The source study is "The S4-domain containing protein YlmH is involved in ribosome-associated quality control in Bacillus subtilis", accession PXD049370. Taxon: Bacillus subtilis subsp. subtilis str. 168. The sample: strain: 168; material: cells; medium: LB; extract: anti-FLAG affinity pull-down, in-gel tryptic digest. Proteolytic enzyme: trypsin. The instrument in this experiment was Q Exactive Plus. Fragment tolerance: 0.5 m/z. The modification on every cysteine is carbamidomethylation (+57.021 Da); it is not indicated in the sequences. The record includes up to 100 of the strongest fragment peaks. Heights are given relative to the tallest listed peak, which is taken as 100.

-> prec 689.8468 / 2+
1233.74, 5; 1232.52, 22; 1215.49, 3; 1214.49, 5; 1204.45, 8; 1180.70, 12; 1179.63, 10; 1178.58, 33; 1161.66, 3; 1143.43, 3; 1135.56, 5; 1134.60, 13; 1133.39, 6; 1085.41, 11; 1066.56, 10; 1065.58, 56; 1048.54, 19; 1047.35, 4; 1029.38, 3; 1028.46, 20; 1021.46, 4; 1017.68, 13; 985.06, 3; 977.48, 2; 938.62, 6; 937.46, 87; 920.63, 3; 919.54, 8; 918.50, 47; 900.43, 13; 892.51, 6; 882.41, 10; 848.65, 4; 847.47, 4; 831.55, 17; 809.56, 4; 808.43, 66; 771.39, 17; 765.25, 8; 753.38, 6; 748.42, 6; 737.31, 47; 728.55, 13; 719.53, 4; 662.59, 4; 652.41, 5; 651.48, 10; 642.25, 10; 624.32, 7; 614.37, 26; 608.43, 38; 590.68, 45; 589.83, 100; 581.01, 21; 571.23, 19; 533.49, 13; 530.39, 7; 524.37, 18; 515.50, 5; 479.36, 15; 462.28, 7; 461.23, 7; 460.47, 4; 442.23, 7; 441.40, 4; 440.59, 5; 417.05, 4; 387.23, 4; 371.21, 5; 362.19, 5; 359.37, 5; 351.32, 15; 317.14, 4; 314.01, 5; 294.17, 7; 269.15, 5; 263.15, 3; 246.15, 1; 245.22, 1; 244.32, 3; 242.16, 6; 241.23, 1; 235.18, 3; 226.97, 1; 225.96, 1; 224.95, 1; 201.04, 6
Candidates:
1) TVIQEAEEQGFK - 99%
Elemental formula: C60H95N15O22; Calculated mass: 1377.6776 Da; Precursor error: +1.0 ppm; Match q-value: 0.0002; Measured neutral mass: 1377.679 Da; Residues the ladder does not order: T1-V2
Peaks accounted for: 201.04 is b2, 294.17 is y2, 351.32 is y3, 442.23 is b4, 461.23 is y4-H2O, 479.36 is y4, 524.37 is y9-H2O^2+, 533.49 is y9^2+, 571.23 is b5, 581.01 is y10-H2O^2+, 589.83 is y10^2+, 608.43 is y5, 614.37 is a6, 624.32 is b6-H2O, 642.25 is b6, 737.31 is y6, 753.38 is b7-H2O, 771.39 is b7, 808.43 is y7, 809.56 is y7 M+1, 882.41 is b8-H2O, 900.43 is b8, 937.46 is y8, 938.62 is y8 M+1, 1028.46 is b9, 1029.38 is b9 M+1, 1048.54 is y9-NH3, 1065.58 is y9, 1066.56 is y9 M+1, 1085.41 is b10, 1178.58 is y10, 1179.63 is y10 M+1, 1214.49 is b11-H2O, 1232.52 is b11